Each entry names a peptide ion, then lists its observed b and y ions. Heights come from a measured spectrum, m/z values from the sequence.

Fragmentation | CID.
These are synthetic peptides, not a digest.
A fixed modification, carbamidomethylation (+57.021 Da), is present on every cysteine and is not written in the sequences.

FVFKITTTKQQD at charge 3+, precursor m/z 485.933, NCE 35
247.144|20 b2
310.156|2 y5^2
360.680|2 y6^2
368.723|3 b6^2
394.213|2 b3
411.204|1 y7^2
419.247|2 b7^2
467.746|3 y8^2
469.771|2 b8^2
518.257|4 y4
531.793|4 y9^2
597.848|17 b10^2
605.327|100 y10^2
619.305|7 y5
635.392|2 b5
654.862|14 y11^2
661.877|12 b11^2
720.352|3 y6
736.439|2 b6
837.487|1 b7

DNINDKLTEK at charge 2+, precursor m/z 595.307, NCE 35
230.077|25 b2
276.155|7 y2
343.161|10 b3
350.667|1 b6^2
377.203|18 y3
424.230|5 y7^2
457.204|5 b4
457.733|3 b8^2
480.772|39 y8^2
490.287|19 y4
522.254|3 b9^2
537.793|100 y9^2
572.231|18 b5
618.382|31 y5
700.326|4 b6
733.409|14 y6
813.410|10 b7
847.452|58 y7
914.458|8 b8
960.536|11 y8
1043.500|11 b9

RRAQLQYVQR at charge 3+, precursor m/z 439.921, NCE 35
157.108|6 b2^2
175.119|44 y1
192.627|4 b3^2
201.627|4 y3^2
256.656|9 b4^2
283.158|4 y4^2
303.178|24 y2
313.210|13 b2
347.188|4 y5^2
377.228|24 b6^2
384.247|11 b3
402.246|41 y3
403.730|7 y6^2
458.759|46 b7^2
467.759|4 y7^2
503.277|2 y8^2
508.293|69 b8^2
512.305|28 b4
565.309|74 y4
572.323|100 b9^2
581.328|43 y9^2
625.389|2 b5
693.368|19 y5
806.452|6 y6
934.510|2 y7
1005.548|4 y8

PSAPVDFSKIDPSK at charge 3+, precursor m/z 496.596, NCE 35
185.092|3 b2
234.145|2 y2
256.129|3 b3
331.198|49 y3
446.225|1 y4
452.250|2 b5
461.256|12 y8^2
559.309|3 y5
567.277|7 b6
568.303|3 y10^2
579.295|100 b11^2
616.830|21 y11^2
652.348|25 y12^2
671.338|1 b13^2
687.404|2 y6
695.864|14 y13^2
714.346|2 b7
774.436|1 y7
801.378|1 b8

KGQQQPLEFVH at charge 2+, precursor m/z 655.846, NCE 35
255.145|7 y2
314.182|2 b3
402.214|12 y3
442.241|4 b4
455.243|4 b8^2
499.259|1 y8^2
528.777|5 b9^2
531.256|6 y4
570.299|12 b5
578.311|4 b10^2
591.799|2 y10^2
644.340|2 y5
741.393|36 y6
780.436|9 b7
869.452|2 y7
909.479|28 b8
997.510|1 y8
1056.547|27 b9
1155.616|100 b10
1182.590|11 y10

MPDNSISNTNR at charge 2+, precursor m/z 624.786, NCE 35
229.101|3 b2
289.162|2 y2
344.127|8 b3
390.210|7 y3
396.204|2 y7^2
458.170|7 b4
504.252|13 y4
510.739|2 y9^2
545.202|8 b5
559.265|100 y10^2
591.284|72 y5
658.286|6 b6
704.369|31 y6
745.319|1 b7
791.401|22 y7
859.361|1 b8
905.444|18 y8
1020.470|20 y9
1074.452|1 b10
1117.523|13 y10